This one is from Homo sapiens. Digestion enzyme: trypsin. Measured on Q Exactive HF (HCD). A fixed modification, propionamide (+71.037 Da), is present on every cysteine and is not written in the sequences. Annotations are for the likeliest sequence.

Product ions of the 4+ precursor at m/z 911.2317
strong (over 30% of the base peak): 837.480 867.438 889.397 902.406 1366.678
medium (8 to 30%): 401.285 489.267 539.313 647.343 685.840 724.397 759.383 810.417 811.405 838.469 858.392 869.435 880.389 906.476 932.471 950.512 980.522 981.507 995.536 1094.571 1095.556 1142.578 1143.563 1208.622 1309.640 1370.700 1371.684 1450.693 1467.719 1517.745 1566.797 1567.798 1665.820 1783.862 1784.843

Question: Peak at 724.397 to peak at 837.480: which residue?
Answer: That is a gap of 113.083, so it matches leucine or isoleucine (L/I) (residue mass 113.084).

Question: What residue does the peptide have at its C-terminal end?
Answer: Arginine, R.

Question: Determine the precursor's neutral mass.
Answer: Evaluating 4 × (m/z − 1.00728) gives 3640.898 Da.

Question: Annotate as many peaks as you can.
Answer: y3 401.29, y5 647.34, y6 810.42, y7 867.44, y8 980.52, y9 1094.57, y10 1208.62, y11 1309.64, y12 1366.68, y13 1467.72, y14 1566.80, b5 539.31, b8 724.40, b9 837.48, b11 995.54, b12 1142.58, b14 1370.70, b15 1517.75, y13-NH3 1450.69, y14 13C 1567.80

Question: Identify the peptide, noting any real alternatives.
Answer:
1. SPLLQGGALSAM(+15.99)LDFFQALVVTGTNNLGYMDLLR (0.99)

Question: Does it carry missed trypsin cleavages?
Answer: No site was missed.

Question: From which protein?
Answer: Cullin-associated NEDD8-dissociated protein 1 (CAND1, Q86VP6), residues 744 to 777.

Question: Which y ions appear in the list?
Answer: y3, y5, y6, y7, y8, y9, y10, y11, y12, y13 and y14.